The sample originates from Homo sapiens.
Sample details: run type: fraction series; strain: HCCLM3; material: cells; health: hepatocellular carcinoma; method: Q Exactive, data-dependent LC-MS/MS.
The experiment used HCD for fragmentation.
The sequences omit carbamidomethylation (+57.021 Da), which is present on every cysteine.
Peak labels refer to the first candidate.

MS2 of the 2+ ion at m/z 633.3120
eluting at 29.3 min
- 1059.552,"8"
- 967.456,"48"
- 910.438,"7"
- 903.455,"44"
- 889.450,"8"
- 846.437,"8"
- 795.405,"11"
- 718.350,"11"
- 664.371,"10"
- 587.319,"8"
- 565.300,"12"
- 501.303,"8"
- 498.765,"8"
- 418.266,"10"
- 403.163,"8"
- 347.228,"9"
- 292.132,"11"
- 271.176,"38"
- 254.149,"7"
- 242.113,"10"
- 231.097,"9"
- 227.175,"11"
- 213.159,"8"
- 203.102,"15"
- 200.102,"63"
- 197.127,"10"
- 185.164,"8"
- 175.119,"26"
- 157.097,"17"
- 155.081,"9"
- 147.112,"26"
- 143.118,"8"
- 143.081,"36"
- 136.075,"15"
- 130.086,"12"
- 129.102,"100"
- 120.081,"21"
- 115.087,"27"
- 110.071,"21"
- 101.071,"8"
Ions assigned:
115.087: a2
129.102: y1-H2O
130.086: y1-NH3
143.081: b2
147.112: y1
200.102: b3
347.228: y3
403.163: int(VGDM)
418.266: y4
501.303: y5-CH4SO
565.300: y5
664.371: y6
795.405: y7
846.437: y8-CH4SO
903.455: y9-CH4SO
910.438: y8
967.456: y9
1059.552: y11-CH4SO
Top hit: AAGVGDMVM(ox)ATVK (99%)
Chemical formula: C52H92N14O18S2
Precursor mass error: -4.8 ppm
Intensity explained: 61%
Bond coverage: 10 of 12
From protein: Large ribosomal subunit protein uL14 (RPL23, P62829)
Neutral mass: 1264.609 Da